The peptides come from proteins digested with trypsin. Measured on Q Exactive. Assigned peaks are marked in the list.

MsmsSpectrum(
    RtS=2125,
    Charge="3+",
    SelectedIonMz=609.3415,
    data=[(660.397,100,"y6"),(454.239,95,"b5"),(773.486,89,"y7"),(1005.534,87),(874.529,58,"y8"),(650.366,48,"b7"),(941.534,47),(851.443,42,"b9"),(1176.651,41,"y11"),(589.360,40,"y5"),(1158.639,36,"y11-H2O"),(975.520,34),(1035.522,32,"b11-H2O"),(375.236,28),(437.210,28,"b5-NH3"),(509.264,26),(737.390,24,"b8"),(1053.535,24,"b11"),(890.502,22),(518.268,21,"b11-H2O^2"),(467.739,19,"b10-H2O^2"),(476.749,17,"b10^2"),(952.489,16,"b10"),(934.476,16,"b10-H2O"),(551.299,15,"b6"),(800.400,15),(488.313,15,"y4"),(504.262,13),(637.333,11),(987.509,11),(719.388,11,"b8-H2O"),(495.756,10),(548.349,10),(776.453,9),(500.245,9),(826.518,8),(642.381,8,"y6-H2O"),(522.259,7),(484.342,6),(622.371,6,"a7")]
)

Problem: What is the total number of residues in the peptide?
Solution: Number of residues: 18.

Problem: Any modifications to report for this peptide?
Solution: No modifications to list.

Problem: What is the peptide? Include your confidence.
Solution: KGGPNPVSNTTLATILDK
Assignment confidence: 0.99

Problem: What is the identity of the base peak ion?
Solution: The identity of the m/z 660.397 peak is y6: the last 6 residues (ATILDK), charge 1+.